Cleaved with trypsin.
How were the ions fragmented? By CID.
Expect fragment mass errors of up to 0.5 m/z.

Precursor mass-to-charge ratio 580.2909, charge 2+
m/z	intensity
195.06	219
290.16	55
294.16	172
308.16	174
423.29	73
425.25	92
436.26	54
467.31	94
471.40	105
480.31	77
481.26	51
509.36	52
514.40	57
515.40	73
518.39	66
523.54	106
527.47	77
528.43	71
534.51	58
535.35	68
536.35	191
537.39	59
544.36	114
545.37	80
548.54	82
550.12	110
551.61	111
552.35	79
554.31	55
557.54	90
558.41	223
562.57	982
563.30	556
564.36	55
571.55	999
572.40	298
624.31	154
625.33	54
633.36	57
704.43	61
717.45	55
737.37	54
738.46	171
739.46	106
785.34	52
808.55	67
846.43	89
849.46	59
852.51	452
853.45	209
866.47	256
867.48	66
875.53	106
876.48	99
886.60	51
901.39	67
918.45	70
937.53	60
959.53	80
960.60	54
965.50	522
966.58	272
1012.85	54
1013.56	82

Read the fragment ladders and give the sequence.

The precursor at m/z 580.2909 with charge 2+ has a neutral mass of 1158.567 Da.

For the y series, read from the C-terminus and start from water plus a proton (19.018):
y2 294.16: +275.14 = a gap that fits C(+57.02) + D, or F + K/Q, or K/Q + M(+15.99) (order open)
y3 423.29: +129.13 = E
y4 536.35: +113.06 = L/I
y6 738.46: +202.11 = a gap that fits A + M, or D + S, or T + T (order open)
y7 852.51: +114.05 = N
y8 965.50: +112.99 = L/I
Going from the last y ion to the whole peptide (MH+): 194.07 = a gap that fits G + H, or P + P (order open)

In the b series, reading runs from the N-terminus and begins at a proton (1.007):
b2 195.06: +194.05 = a gap that fits G + H, or P + P (order open)
b3 308.16: +113.10 = L/I
b5 509.36: +201.20 = a gap that fits N + S (order open)
b6 624.31: +114.95 = D
b7 737.37: +113.06 = L/I
b8 866.47: +129.10 = E
b9 1013.56: +147.09 = F
Whole peptide (MH+, less water) minus the last b ion: 128.00 = K/Q

b 509.36 plus y 738.46 differs from the neutral mass plus two protons by 87.24 = S

From these steps alone: <gap 194.05>LNSDLEF(K/Q). Read L as L or I.

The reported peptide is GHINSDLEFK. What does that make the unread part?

Gap 194.05 -> GH (194.080)
The whole peptide comes to 1158.567 Da, against 1158.567 measured.

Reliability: 99%
Fragment ions: 294.16 y(2) | 423.29 y(3) | 536.35 y(4) | 738.46 y(6) | 852.51 y(7) | 965.50 y(8) | 195.06 b(2) | 308.16 b(3) | 509.36 b(5) | 624.31 b(6) | 737.37 b(7) | 866.47 b(8) | 1013.56 b(9) | 518.39 y(4)-H2O | 633.36 y(5)-H2O | 290.16 b(3)-H2O | 849.46 b(8)-NH3 | 571.55 precursor-H2O(2+) | 537.39 y(4) 13C | 625.33 b(6) 13C | 739.46 y(6) 13C | 853.45 y(7) 13C | 867.48 b(8) 13C | 966.58 y(8) 13C